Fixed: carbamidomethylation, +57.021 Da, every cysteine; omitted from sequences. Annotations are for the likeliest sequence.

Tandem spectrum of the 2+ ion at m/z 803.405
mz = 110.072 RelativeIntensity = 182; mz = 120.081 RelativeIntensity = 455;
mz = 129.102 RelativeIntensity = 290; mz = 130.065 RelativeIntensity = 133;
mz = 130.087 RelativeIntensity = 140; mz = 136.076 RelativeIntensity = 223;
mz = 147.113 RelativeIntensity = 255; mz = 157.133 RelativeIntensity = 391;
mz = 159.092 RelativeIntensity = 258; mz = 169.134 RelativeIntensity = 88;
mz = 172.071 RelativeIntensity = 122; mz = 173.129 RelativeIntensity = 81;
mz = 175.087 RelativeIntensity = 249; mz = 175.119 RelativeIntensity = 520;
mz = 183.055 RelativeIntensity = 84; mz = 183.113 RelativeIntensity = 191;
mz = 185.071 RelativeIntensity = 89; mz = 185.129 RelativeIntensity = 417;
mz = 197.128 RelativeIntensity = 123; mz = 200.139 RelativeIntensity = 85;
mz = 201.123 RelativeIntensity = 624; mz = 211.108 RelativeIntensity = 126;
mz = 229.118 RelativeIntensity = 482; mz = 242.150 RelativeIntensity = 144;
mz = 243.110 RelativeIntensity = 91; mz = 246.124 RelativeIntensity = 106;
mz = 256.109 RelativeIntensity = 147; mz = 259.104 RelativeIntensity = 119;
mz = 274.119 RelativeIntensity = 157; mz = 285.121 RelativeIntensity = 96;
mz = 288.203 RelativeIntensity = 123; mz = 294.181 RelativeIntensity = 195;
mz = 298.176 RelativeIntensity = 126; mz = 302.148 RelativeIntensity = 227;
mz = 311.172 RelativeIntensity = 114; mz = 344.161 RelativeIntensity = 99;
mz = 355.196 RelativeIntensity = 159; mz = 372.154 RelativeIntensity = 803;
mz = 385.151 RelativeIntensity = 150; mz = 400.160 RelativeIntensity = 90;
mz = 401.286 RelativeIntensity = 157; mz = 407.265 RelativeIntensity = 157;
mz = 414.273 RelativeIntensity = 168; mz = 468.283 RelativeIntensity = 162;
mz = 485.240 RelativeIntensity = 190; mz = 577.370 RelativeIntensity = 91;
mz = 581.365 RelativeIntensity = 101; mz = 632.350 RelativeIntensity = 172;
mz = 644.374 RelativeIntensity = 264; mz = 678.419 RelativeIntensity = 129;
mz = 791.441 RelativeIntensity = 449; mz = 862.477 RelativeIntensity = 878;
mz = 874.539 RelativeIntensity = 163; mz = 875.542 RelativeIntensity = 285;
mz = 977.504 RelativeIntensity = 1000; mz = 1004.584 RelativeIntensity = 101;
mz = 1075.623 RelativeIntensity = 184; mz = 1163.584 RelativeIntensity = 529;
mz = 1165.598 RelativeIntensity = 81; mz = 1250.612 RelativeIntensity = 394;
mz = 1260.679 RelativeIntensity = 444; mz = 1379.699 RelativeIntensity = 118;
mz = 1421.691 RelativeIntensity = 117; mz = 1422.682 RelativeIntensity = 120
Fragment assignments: 175.119 [y1] | 288.203 [y2] | 401.286 [y3] | 644.374 [y5] | 791.441 [y6] | 862.477 [y7] | 977.504 [y8] | 1163.584 [y9] | 1250.612 [y10] | 1421.691 [y12] | 185.129 [b2] | 242.150 [b3] | 157.133 [a2] | 172.071 [internal GN] | 243.110 [internal AGN] | 246.124 [internal SW-CO] | 256.109 [internal SW-H2O] | 259.104 [internal GNS] | 274.119 [internal SW] | 120.081 [immonium F] | 159.092 [immonium W] | 1422.682 [y12 M+1]
Best match: LAGNSWDAFNELLR (99%)
Matched intensity: 46% | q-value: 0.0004 | Measured neutral mass: 1604.795 Da | Order taken from the database: L1-A2, N10-E11

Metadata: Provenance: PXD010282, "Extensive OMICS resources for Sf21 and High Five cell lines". The study covers Spodoptera frugiperda and Trichoplusia ni. Recorded for this sample: strain: Sf21; material: cells; extract: tryptic peptides, high pH reversed-phase prefractionated; method: MaxQuant Andromeda peak list, HCD FTMS. The protease used was trypsin. Processing: isotope clusters collapsed and converted to charge 1; other peaks left as measured.